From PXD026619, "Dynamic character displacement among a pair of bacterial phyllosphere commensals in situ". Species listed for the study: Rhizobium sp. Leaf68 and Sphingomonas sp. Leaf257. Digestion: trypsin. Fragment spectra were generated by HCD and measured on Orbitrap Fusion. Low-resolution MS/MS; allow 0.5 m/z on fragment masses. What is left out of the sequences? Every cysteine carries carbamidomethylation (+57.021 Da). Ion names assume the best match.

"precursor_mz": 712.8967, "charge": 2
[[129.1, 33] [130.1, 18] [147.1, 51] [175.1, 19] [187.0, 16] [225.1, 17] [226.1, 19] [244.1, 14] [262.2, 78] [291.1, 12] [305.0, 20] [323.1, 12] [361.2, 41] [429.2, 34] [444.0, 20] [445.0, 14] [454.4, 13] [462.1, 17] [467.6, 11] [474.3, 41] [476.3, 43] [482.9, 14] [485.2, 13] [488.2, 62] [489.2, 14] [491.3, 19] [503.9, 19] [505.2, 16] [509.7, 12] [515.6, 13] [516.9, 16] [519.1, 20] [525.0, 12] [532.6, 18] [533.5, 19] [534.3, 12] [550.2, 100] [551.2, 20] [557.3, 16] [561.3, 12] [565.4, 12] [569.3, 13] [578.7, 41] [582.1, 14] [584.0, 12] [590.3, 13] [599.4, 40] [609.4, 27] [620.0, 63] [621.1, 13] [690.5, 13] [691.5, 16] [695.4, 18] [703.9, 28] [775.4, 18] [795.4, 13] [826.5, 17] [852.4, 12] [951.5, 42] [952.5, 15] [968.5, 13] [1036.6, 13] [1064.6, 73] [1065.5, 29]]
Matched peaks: 147.1 [y1], 262.2 [y2], 361.2 [y3], 474.3 [y4], 826.5 [y8], 620.0 [y12^2+], 187.0 [b2], 599.4 [b6], 795.4 [b8], 852.4 [b9], 951.5 [b10], 476.3 [b10^2+], 1064.6 [b11], 129.1 [y1-H2O], 1036.6 [a11], 703.9 [precursor-H2O^2+], 952.5 [b10 iso1], 1065.5 [b11 iso1]
Putative peptide: GEAQGRPVGVIVDK (0.99)
PTMs: none
Chemical formula: C61H105N19O20
Monoisotopic mass: 1423.7783 Da
Explained intensity: 42%
Neutral mass: 1423.779 Da
Residues whose order the peaks leave open: G1-E2, A3-R6, P7-V8